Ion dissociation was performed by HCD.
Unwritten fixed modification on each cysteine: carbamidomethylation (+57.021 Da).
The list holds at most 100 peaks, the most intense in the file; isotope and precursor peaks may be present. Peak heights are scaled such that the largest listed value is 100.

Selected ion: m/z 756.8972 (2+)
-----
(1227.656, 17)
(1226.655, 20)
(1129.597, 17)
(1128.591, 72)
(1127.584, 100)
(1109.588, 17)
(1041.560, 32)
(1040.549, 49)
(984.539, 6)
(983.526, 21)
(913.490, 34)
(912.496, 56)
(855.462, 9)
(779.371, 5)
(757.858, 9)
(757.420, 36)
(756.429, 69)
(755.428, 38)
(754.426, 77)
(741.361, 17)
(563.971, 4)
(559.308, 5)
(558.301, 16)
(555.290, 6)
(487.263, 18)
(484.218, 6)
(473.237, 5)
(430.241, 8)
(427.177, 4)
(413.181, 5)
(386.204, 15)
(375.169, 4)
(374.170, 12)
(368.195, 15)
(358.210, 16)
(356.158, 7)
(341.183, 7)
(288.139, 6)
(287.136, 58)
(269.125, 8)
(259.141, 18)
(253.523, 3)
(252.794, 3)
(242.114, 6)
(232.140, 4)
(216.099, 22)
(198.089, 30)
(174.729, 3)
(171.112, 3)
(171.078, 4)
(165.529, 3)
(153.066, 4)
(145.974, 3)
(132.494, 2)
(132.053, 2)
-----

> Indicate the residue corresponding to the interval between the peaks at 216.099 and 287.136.
The gap is 71.037, which matches alanine (A), residue mass 71.037.

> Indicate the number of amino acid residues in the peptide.
Residue count: 18.

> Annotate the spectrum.
y2 +GR at 232.140, y4 +PT at 430.241, y5 +G at 487.263, y6 +A at 558.301, y8 +PV at 754.426, y9 +T at 855.462, y10 +G at 912.496, y11 +A at 983.526, y12 +G at 1040.549, y13 +S at 1127.584, y14 +V at 1226.655, b3 +GSA at 216.099, b4 +A at 287.136, b5 +V at 386.204, b6 +S at 473.237, y13-H2O++ at 555.290, b3-H2O at 198.089, b4-H2O at 269.125, b5-H2O at 368.195, b10-H2O at 741.361, a4 at 259.141, a5 at 358.210, internal AV at 171.112, b4 13C at 288.139, y6 13C at 559.308, y8 13C at 755.428, y12 13C at 1041.560, y13 13C at 1128.591, y13 13C2 at 1129.597, y14 13C at 1227.656

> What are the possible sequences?
1. GSAAVSGAGTPVAGPTGR | almost certain

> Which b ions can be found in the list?
b3, b4, b5 and b6.

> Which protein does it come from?
SNARE-associated protein Snapin (SNAPIN, O95295), residues 5 to 22.

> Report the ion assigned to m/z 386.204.
Ion: b5. m/z: 386.204. Corresponds to the first 5 residues (GSAAV), charge 1+.